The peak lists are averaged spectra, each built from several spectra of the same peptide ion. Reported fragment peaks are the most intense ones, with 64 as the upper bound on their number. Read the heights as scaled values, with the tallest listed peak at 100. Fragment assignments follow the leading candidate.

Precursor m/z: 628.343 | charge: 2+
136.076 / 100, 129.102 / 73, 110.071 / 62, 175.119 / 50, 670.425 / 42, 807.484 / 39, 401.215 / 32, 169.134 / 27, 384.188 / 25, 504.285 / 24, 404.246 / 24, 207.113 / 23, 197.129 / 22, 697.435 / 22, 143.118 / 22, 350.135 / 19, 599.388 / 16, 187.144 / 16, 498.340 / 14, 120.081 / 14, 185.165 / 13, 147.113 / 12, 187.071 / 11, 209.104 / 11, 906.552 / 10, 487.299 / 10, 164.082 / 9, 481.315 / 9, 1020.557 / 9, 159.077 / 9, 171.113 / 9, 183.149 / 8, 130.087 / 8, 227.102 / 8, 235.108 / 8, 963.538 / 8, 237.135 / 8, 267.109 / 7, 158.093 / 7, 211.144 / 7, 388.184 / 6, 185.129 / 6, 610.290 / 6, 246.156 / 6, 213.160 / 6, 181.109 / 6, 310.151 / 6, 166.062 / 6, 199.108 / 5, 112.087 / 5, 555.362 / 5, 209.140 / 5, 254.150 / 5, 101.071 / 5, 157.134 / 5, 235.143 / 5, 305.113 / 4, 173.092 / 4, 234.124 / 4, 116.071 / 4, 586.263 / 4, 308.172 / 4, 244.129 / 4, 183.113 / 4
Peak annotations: 175.119 [y1] | 498.340 [y4] | 599.388 [y5] | 670.425 [y6] | 807.484 [y7] | 404.246 [y7^2+] | 906.552 [y8] | 187.071 [b2] | 350.135 [b3] | 586.263 [b5] | 158.093 [y1-NH3] | 481.315 [y4-NH3] | 159.077 [a2] | 171.113 [internal TP-CO] | 173.092 [internal AT] | 181.109 [internal HA-CO] | 183.149 [internal PL-CO] | 199.108 [internal TP] | 207.113 [internal AY-CO] | 209.104 [internal HA] | 209.140 [internal VH-CO] | 211.144 [internal PL] | 235.108 [internal AY] | 237.135 [internal VH] | 308.172 [internal VHA] | 310.151 [internal HAT] | 110.071 [immonium H] | 112.087 [immonium R-NH3] | 136.076 [immonium Y]
Candidate: DAYVHATPLIR (0.99)
Mods: none; Molecular formula: C57H90N16O16; Calculated mass: 1254.6721 Da; Explained intensity: 54%; Bond coverage: 7 of 10; Protein: Dihydrolipoyllysine-residue acetyltransferase component of pyruvate dehydrogenase complex (aceF, P06959); Taxon: Escherichia coli; Residues the ladder does not order: D1-A2, P8-I10

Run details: Species sampled: Escherichia coli. Fragmentation by HCD.